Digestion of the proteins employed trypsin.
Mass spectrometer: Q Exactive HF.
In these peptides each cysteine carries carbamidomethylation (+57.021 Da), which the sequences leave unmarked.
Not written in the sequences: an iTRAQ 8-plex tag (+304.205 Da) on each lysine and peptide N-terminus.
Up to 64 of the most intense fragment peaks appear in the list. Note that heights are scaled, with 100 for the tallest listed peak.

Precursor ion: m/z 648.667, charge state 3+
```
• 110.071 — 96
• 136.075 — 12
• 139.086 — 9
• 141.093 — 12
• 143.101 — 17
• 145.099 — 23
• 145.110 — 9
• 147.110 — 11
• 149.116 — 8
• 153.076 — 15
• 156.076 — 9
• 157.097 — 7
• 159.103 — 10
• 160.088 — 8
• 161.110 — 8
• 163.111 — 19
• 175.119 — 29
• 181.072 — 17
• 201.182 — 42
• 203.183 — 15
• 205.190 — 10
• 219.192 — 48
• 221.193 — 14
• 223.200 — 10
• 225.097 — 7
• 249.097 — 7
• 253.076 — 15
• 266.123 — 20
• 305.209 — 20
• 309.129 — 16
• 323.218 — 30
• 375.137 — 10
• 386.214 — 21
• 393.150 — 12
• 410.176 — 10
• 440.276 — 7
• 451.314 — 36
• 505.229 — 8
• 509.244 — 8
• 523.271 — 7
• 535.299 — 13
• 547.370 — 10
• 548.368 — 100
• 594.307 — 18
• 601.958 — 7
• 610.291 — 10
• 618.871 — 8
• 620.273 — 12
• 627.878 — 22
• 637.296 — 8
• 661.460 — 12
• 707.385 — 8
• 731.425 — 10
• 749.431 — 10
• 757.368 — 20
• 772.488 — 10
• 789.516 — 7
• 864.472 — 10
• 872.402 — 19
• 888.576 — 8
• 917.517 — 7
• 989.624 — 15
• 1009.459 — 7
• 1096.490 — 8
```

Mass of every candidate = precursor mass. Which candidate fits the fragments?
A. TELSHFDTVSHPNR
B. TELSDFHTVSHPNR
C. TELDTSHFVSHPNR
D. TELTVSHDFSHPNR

TELTVSHDFSHPNR, option D. For the b and y ions, the match counts are 4 for A, 4 for B, 5 for C and 11 for D.

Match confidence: very strong
Labelled peaks: imm. H at 110.071; y(1)+ at 175.119; intact tag at 305.209; y(3)+ at 386.214; y(8)++ at 505.229; y(4)+ at 523.271; b(2)+ at 535.299; b(8)++ at 594.307; y(5)+ at 610.291; b(4)-H2O+ at 731.425; b(4)+ at 749.431; y(6)+ at 757.368; y(7)+ at 872.402; b(6)-H2O+ at 917.517; y(8)+ at 1009.459; y(9)+ at 1096.490